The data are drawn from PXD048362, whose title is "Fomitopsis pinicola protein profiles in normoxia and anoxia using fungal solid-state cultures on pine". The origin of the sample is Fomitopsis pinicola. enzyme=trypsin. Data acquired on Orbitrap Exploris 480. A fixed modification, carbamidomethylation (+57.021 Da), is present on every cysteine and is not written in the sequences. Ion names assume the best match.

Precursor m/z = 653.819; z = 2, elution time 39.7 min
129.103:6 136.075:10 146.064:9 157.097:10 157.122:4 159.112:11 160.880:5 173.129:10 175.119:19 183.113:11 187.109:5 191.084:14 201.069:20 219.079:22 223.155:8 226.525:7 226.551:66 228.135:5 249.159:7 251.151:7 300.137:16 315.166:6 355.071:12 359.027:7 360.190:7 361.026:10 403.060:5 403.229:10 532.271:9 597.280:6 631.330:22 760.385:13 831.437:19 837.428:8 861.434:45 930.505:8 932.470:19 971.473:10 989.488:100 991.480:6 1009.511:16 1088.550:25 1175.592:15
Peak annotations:
  989.488 y9
  861.434 y7
  1088.550 y10
  219.079 b2
  631.330 y5
  201.069 b2-H2O
  932.470 y8
  175.119 y1
  300.137 b3-H2O
  1175.592 y11
  191.084 a2
  760.385 y6
  159.112 int SV-CO
  157.097 int VG
  403.229 y3
  971.473 y9-H2O
  532.271 y4
  129.103 int VG-CO
  315.166 int SVGA
  228.135 int VGA
  187.109 int SV
Suggested sequence: MSVGATEVEVER
Match confidence: 99%
Modifications: none
Formula: C53H91N15O21S
Calculated monoisotopic mass: 1305.6235 Da
Matched intensity: 62%
Bonds covered: 10 of 11
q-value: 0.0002
Neutral mass: 1305.623 Da
Order taken from the database: V10-E11